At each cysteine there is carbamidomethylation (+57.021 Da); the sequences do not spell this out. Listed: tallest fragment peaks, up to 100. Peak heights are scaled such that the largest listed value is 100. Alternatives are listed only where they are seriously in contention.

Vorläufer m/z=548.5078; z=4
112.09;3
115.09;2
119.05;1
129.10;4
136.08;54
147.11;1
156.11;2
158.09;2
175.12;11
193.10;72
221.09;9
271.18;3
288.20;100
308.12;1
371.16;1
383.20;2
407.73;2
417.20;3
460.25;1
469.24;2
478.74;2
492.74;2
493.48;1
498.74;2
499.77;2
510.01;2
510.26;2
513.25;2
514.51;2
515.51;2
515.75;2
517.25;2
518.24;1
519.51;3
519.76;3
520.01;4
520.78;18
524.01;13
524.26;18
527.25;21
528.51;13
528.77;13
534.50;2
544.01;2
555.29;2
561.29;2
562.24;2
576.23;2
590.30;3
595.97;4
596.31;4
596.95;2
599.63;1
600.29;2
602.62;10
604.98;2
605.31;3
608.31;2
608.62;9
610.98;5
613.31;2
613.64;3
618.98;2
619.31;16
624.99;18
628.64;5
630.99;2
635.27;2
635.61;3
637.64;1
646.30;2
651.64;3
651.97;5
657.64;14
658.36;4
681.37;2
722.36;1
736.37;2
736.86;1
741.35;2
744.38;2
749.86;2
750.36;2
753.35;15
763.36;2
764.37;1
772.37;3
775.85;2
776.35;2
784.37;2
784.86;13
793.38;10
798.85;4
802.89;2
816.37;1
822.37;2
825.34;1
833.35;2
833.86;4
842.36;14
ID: GYSSNYRRS[Phospho]PERPTGDLR (95%)
Modifications: phosphorylation on S9; Share of listed intensity explained: 58%; Source protein: Zinc finger CCCH domain-containing protein 13 (ZC3H13, Q5T200); Residues: 69-86; Neutral mass: 2190.002 Da; Order not fixed by the main ion series: G1-Y2, N5-R8, P10-E11, G15-D16
Marked peaks: 112.09 = immonium R-NH3, 136.08 = immonium Y, 158.09 = y1-NH3, 175.12 = y1, 193.10 = a2, 221.09 = b2, 271.18 = y2-NH3, 288.20 = y2, 308.12 = b3, 371.16 = internal PTGD, 383.20 = internal PER, 407.73 = y7^2, 460.25 = y4, 492.74 = b8^2, 493.48 = y16^4, 520.78 = y9^2, 524.01 = prec-H3PO4^4, 524.26 = prec-H3PO4^4 M+1, 527.25 = b9-H3PO4^2, 544.01 = prec-H2O^4, 555.29 = y10-H3PO4^2, 561.29 = y5, 576.23 = b9^2, 599.63 = y14^3, 628.64 = y15^3, 635.27 = b16^3, 635.61 = b16^3 M+1, 657.64 = y16^3, 658.36 = y6

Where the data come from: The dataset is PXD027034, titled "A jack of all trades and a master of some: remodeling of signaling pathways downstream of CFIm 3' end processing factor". The sample originates from Homo sapiens. The study examines the signalling pathways downstream of the mammalian 3' end processing factor CFIm. Human cell lines with siRNA knockdown or stable overexpression of CFIm25 (NUDT21) or CFIm68 (CPSF6) were profiled by multi-omics, including TMT-labelled proteome and phosphoproteome analysis. These runs are phosphopeptide-enriched TMT pools that each combine several conditions. Note that the instrument was Q Exactive HF.